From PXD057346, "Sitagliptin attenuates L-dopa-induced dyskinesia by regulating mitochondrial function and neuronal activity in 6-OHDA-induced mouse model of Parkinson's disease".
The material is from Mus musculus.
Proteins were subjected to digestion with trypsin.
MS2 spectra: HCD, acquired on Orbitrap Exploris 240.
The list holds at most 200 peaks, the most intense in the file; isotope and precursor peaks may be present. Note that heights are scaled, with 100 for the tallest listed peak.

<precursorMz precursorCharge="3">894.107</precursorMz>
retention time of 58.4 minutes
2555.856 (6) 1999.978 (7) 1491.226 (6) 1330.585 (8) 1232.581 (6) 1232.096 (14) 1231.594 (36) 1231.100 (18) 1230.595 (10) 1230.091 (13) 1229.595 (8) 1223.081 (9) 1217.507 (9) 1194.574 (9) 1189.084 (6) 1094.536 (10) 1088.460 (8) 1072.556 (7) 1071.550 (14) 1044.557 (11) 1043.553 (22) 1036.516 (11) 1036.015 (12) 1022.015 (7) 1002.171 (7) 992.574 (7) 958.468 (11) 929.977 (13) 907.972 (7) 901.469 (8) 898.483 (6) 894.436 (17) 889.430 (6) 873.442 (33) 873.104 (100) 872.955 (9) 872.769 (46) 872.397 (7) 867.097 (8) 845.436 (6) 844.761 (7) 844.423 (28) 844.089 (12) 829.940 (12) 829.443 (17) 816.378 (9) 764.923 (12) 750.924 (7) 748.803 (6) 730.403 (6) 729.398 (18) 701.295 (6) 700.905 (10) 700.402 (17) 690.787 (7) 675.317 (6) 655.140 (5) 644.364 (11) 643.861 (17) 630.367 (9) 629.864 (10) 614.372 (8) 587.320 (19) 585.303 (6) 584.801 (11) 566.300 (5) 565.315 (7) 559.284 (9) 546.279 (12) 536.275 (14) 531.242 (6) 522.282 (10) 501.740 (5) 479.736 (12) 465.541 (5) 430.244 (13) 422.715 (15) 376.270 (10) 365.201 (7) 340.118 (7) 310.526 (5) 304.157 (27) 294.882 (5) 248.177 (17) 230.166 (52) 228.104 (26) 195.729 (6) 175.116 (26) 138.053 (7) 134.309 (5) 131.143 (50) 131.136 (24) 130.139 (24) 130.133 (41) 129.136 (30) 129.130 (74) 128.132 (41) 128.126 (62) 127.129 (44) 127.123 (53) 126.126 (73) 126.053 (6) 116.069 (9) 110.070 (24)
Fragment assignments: 175.116 [y1]; 304.157 [y2]; 546.279 [y4]; 675.317 [y5]; 430.244 [b2]; 559.284 [b3]; 816.378 [b5]; 587.320 [b6++]; 643.861 [b7++]; 700.402 [b8++]; 764.923 [b9++]; 829.443 [b10++]; 872.955 [b11++]; 929.977 [b12++]; 1189.084 [b16++]; 872.397 [y7-CH4SO]; 1217.507 [y10-CH4SO]; 1330.585 [y11-CH4SO]; 872.769 [precursor-CH4SO+++]; 230.166 [tag ion]; 126.126 [reporter]; 127.123 [reporter]; 127.129 [reporter]; 128.126 [reporter]; 128.132 [reporter]; 129.130 [reporter]; 129.136 [reporter]; 130.133 [reporter]; 130.139 [reporter]; 131.136 [reporter]; 131.143 [reporter]; 644.364 [b7++ M+1]; 700.905 [b8++ M+1]; 829.940 [b10++ M+1]; 873.104 [precursor-CH4SO+++ M+1]; 873.442 [precursor-CH4SO+++ M+2]
Peptide candidates:
- [TMT6plex]-AEEQEK[TMT6plex]LLEESNM[Oxidation]ELEER: 0.99
Modifications: a TMT 6/10/11-plex tag on the N-terminus, a TMT 6/10/11-plex tag on K6 and oxidation on M13
Chemical formula: C106[13C]8H188N26[15N]2O43S
Explained intensity: 60%
Bond coverage: 14 of 17
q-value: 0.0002
Source protein: Kinesin-like protein KIF3A (Kif3a, P28741)
Protein positions: 492-509
Species: Mus musculus